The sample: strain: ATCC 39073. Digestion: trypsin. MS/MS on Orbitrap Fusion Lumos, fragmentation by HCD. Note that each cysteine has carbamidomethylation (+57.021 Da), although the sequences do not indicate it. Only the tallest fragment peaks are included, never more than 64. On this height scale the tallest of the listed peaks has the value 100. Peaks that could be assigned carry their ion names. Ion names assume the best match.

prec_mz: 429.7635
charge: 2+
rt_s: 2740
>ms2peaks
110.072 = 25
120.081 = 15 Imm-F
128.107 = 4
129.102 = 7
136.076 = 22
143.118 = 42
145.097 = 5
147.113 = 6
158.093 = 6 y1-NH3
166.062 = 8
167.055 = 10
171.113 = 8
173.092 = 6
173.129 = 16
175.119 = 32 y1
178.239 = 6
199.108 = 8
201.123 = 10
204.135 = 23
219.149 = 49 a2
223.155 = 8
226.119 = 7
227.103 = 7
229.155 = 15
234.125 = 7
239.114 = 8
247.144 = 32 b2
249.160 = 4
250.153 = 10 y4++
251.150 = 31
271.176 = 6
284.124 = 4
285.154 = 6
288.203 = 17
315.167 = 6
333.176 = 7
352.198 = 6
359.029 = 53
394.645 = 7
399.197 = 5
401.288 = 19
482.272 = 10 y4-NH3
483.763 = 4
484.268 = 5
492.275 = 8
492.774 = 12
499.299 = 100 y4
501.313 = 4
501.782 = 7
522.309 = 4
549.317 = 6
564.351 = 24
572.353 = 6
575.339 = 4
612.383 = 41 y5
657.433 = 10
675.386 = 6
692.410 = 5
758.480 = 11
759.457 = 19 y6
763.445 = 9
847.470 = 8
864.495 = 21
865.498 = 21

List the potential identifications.
VFIPQVR
Confidence: probable, 95%
Other candidates: nothing close

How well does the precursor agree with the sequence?
The calculated m/z is 429.7634, so the error is +0.1 ppm.

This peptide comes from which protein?
Putative sulfite reductase-associated electron transfer protein DsrM (Moth_1602, Q2RI31), residues 191 to 197 (shared; other genes: 1).

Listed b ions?
b2.

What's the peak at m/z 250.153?
The peak at m/z 250.153 comes from y4++, that is, the last 4 residues (PQVR), charge 2+.